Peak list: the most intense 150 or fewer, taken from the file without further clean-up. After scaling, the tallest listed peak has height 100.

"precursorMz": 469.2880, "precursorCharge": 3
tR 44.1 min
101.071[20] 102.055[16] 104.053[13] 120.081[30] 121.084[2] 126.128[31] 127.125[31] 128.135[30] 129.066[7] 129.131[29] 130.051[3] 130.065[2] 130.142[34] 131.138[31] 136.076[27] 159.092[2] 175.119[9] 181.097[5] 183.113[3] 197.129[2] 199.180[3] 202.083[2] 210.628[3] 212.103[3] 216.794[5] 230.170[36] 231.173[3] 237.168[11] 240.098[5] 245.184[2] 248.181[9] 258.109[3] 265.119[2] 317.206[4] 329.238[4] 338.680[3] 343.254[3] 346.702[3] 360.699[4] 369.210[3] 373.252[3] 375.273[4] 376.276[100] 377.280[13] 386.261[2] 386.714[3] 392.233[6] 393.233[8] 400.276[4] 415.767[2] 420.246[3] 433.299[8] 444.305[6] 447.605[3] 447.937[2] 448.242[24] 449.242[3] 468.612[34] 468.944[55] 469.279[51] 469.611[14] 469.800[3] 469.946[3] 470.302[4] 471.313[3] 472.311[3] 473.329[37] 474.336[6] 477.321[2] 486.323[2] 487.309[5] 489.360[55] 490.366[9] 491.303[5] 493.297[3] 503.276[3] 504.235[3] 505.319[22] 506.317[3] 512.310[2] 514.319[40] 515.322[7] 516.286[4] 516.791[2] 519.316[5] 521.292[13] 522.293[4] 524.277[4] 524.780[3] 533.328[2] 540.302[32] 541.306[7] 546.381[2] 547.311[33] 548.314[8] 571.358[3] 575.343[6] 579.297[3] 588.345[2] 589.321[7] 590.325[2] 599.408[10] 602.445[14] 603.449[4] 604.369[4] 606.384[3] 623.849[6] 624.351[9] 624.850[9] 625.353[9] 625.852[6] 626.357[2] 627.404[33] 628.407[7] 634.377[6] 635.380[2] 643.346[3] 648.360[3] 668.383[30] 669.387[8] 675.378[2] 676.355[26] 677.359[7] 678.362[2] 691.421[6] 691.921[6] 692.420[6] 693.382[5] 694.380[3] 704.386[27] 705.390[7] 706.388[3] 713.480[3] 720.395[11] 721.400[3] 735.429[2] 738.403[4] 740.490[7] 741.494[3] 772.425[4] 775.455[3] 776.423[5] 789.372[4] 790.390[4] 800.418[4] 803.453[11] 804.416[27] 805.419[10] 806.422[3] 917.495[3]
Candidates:
#1 (tmt)-SMVEQLIK(tmt) (very strong, 99%)
Mods: a TMT 6/10/11-plex tag on the N-terminus and a TMT 6/10/11-plex tag on K8 | Chemical formula: C57[13C]8H114N12[15N]2O17S | Neutral mass: 1404.842 Da | Residues the ladder does not order: none
What each peak is:
101.07  immonium Q
102.06  immonium E
104.05  immonium M
126.13  reporter ion
127.13  reporter ion
128.14  reporter ion
129.13  reporter ion
130.14  reporter ion
131.14  reporter ion
230.17  tag ion
231.17  tag ion isotope
245.18  y(2)^2+
317.21  b(1)
376.28  y(1)
377.28  y(1) isotope
420.25  a(2)
448.24  b(2)
449.24  b(2) isotope
489.36  y(2)
490.37  y(2) isotope
519.32  a(3)
547.31  b(3)
548.31  b(3) isotope
602.45  y(3)
603.45  y(3) isotope
648.36  a(4)
676.36  b(4)
677.36  b(4) isotope
678.36  b(4) 2nd isotope
713.48  y(4)-17
776.42  a(5)
804.42  b(5)
805.42  b(5) isotope
806.42  b(5) 2nd isotope
917.50  b(6)

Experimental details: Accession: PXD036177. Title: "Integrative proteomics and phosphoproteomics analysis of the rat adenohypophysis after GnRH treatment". The sample under study is from Rattus norvegicus. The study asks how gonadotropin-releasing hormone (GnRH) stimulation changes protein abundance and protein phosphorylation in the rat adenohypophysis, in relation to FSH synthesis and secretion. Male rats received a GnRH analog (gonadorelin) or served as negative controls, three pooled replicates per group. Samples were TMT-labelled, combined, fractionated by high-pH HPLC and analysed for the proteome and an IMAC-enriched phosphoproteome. Sample conditions: material: adenohypophysis; multiplexed conditions: negative control and GnRH (gonadorelin) treated. Proteolytic enzyme: trypsin. Setup: Q Exactive HF, HCD.